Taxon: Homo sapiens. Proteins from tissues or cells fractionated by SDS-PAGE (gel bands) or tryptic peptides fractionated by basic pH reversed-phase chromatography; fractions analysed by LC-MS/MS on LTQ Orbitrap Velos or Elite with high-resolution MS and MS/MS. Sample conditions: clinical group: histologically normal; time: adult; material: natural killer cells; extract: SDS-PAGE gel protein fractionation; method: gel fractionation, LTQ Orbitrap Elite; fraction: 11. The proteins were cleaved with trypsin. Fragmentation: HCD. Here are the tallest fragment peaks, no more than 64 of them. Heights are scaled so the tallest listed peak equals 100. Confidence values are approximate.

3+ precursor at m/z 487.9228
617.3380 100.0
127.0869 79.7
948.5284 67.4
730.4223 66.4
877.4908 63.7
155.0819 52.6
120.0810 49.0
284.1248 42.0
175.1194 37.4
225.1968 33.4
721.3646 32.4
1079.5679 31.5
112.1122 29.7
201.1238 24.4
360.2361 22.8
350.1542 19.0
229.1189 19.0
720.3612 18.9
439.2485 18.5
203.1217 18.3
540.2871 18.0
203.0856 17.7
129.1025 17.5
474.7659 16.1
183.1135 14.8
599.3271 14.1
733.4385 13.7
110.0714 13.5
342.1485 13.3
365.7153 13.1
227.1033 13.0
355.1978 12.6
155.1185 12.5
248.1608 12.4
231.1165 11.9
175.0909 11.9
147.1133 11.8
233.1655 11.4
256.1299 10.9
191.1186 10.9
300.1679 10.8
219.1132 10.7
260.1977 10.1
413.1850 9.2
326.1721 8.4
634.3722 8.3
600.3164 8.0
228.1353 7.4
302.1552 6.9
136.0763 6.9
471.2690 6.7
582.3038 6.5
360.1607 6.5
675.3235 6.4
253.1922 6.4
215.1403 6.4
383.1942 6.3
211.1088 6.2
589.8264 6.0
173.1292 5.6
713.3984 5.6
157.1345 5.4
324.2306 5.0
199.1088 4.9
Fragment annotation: 175.12 y1 +R, 360.24 y3 +GK, 617.34 y5 +EQ, 730.42 y6 +I, 365.72 y6^2, 877.49 y7 +F, 439.25 y7^2, 948.53 y8 +A, 474.77 y8^2, 1079.57 y9 +M, 540.29 y9^2, 589.83 y10^2 +V, 155.08 b2 +GP, 284.12 b3 +E, 383.19 b4 +V, 471.27 y4-NH3, 599.33 y5-H2O, 600.32 y5-NH3, 300.17 y5-H2O^2, 713.40 y6-NH3, 127.09 a2, 256.13 a3, 355.20 a4, 175.09 int. MA-CO, 191.12 int. AF-CO, 199.11 int. PE-CO, 201.12 int. EV-CO, 203.09 int. MA, 203.12 int. VM-CO, 211.11 int. EV-H2O, 219.11 int. AF, 227.10 int. PE, 229.12 int. EV, 231.12 int. VM, 302.16 int. VMA, 326.17 int. PEV, 342.15 int. EVM-H2O, 350.15 int. MAF, 360.16 int. EVM, 675.32 int. PEVMAF, 120.08 F immonium
Candidate: GPEVMAFIEQGKR, high, 99%
Modifications: none; Monoisotopic mass: 1460.7446 Da; From protein: Tyrosine-protein kinase ZAP-70 (ZAP70, P43403); Position in protein: 545-557; Stretches of unproven order: G1-P2, E9-Q10, G11-K12